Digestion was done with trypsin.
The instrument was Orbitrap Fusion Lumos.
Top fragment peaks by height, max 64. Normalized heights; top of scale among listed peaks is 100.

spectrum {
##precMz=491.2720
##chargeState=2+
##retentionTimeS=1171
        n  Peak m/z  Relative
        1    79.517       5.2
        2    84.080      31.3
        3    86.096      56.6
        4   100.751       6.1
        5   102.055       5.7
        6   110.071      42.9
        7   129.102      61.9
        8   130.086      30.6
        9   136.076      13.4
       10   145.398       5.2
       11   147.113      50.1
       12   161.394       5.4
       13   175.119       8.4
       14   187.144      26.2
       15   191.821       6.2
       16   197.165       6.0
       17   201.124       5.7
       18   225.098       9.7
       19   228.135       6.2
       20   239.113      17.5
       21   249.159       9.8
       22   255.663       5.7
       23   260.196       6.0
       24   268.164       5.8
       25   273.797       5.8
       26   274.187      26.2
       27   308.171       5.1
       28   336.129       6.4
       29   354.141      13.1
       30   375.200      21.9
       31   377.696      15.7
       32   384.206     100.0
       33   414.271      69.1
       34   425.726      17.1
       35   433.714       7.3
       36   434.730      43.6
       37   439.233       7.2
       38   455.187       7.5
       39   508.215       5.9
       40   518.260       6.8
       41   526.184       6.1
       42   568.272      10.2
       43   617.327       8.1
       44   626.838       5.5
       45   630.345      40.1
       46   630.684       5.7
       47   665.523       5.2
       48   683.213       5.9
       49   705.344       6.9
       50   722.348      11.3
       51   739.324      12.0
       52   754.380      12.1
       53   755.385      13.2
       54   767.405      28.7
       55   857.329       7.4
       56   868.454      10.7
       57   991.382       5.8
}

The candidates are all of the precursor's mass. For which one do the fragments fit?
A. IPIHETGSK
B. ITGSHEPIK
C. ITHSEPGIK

C fits best. How many b and y ions does each candidate match? 3 for A, 7 for B and 11 for C.

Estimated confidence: 99%
Annotated peaks:
84.08 Imm-K-NH3
86.10 Imm-L/I
102.06 Imm-E
110.07 Imm-H
129.10 y1-H2O
130.09 y1-NH3
147.11 y1
187.14 a2
225.10 int(HS)
239.11 int(TH)
260.20 y2
268.16 int(PGI)
336.13 int(HSE-H2O)
354.14 int(HSE)
375.20 y7-H2O 2+
384.21 y7 2+
414.27 y4
425.73 y8-H2O 2+
434.73 y8 2+
439.23 b4
455.19 int(THSE)
568.27 b5
630.35 y6
722.35 b7
767.41 y7
868.45 y8